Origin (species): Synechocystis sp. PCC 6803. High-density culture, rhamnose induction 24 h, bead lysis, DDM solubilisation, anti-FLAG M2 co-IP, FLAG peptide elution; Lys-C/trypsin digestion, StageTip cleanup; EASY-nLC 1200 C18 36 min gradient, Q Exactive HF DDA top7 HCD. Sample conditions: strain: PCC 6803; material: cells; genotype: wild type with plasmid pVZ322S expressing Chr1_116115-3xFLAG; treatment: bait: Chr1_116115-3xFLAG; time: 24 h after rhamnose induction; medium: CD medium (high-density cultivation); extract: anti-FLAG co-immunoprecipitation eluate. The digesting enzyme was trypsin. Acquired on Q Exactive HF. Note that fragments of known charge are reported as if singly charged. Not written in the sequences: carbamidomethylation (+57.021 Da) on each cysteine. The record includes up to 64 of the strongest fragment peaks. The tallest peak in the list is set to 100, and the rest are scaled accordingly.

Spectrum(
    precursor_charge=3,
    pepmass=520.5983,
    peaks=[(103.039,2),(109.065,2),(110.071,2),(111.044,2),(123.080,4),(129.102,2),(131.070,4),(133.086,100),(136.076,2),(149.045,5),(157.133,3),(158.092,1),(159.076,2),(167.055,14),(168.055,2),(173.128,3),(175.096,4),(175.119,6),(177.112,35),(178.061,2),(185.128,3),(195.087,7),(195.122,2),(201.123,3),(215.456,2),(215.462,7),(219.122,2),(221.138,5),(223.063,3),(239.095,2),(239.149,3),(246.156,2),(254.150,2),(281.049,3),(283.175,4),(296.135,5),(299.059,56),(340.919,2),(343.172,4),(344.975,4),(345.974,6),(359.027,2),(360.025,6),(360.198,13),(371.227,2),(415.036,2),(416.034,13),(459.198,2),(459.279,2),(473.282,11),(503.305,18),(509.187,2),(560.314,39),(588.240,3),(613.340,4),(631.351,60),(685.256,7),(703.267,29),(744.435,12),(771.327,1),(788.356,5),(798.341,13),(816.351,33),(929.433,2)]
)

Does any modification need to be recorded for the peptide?
The answer is no.

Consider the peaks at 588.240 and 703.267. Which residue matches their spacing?
The spacing comes out at 115.027. That corresponds to aspartate (D), residue mass 115.027.

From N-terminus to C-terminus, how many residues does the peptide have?
14 residues long.

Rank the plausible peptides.
GHTYEDILASINAR (confidence 99%)

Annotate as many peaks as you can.
y1+ (175.119), y2+ (246.156), y3+ (360.198), y4+ (473.282), y5+ (560.314), y6+ (631.351), y7+ (744.435), b2+ (195.087), b3+ (296.135), b4+ (459.198), b5+ (588.240), b6+ (703.267), b7+ (816.351), b8+ (929.433), y1-NH3+ (158.092), y3-NH3+ (343.172), y6-H2O+ (613.340), b6-H2O+ (685.256), b7-H2O+ (798.341), a7+ (788.356), internal LA-CO (157.133), internal AS (159.076), internal SI-CO (173.128), internal LA (185.128), internal SI (201.123), internal TYED (509.187), immonium H (110.071), immonium Y (136.076)

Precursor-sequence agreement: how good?
Compared with the calculated m/z (520.5986), the error amounts to -0.6 ppm.

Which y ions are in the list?
y1, y2, y3, y4, y5, y6 and y7.

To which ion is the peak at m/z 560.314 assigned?
The peak at m/z 560.314 is the ion y5+, which here means the last 5 residues (SINAR), charge 1+.

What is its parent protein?
Phosphoribulokinase (prk, P37101), residues 151 to 164.